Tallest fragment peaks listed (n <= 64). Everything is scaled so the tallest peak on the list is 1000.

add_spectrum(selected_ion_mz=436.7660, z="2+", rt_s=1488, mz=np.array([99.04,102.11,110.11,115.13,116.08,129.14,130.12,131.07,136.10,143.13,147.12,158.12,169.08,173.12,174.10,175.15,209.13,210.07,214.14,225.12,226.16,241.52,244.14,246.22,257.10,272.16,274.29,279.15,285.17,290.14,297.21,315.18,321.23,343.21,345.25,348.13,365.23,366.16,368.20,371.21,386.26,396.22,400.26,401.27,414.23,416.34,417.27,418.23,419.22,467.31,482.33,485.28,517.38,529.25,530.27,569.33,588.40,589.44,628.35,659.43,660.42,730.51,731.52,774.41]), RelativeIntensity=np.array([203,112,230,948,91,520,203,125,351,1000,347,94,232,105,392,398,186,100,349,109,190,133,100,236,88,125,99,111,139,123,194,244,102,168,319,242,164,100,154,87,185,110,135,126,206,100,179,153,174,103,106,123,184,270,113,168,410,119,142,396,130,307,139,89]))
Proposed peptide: AAAAATAVVK
Confidence: 0.99
Mods: none
Formula: C38H69N11O12
Monoisotopic mass: 871.5127 Da
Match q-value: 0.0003
Protein match: Uncharacterized protein (Tb03.30P12.1020, Q57ZA6)
Ions assigned: 115.13 a2, 129.14 y1-H2O, 143.13 b2, 147.12 y1, 214.14 b3, 246.22 y2, 285.17 b4, 345.25 y3, 416.34 y4, 517.38 y5, 588.40 y6, 589.44 y6+i, 659.43 y7, 660.42 y7+i, 730.51 y8, 731.52 y8+i

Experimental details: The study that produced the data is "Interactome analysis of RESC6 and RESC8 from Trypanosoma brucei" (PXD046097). The sample derives from Trypanosoma brucei. Biotin labelling (100 µM, 20 min), mitochondrial isolation, streptavidin bead pulldown, SDS-aided on-bead precipitation and trypsin digestion; nano-LC on a 65 cm CSH C18 column, Orbitrap Fusion Lumos, DDA with HCD and ion trap MS2. Sample details: strain: procyclic form 29-13; material: mitochondrial extract; extract: streptavidin pulldown of biotinylated proteins; genotype: RESC6-TurboID, RESC14 RNAi. Proteolysis: trypsin. Acquisition details: instrument Orbitrap Fusion Lumos, fragmentation HCD. Low-resolution MS/MS; allow 0.5 m/z on fragment masses.